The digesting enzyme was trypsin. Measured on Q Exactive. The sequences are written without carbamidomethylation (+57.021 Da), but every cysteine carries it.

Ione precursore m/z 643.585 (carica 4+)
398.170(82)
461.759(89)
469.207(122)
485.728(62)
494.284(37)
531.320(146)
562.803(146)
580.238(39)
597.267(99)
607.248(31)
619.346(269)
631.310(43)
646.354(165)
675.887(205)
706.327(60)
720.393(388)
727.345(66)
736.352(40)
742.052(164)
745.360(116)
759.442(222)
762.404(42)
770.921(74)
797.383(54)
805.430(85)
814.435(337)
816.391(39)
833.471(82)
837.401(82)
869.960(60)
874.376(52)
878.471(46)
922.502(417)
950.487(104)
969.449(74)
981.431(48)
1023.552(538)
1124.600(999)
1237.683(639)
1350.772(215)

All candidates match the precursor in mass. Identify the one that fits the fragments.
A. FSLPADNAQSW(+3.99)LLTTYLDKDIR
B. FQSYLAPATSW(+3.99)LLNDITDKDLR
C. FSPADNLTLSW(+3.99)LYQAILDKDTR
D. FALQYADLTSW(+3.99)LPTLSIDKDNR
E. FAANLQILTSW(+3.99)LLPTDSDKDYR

Best fit: A

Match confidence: 0.90
Fragment ions:
398.170 PADN internal
461.759 y7^2+
469.207 PADNA internal
562.803 y9^2+
597.267 PADNAQ internal
619.346 y10^2+
631.310 b6
646.354 y5
675.887 y11^2+
727.345 b7-18
742.052 y19^3+
745.360 b7
759.442 y6
770.921 y12^2+
805.430 y13-18^2+
814.435 y13^2+
816.391 b8
869.960 y14-17^2+
878.471 y14^2+
922.502 y7
1023.552 y8
1124.600 y9
1237.683 y10
1350.772 y11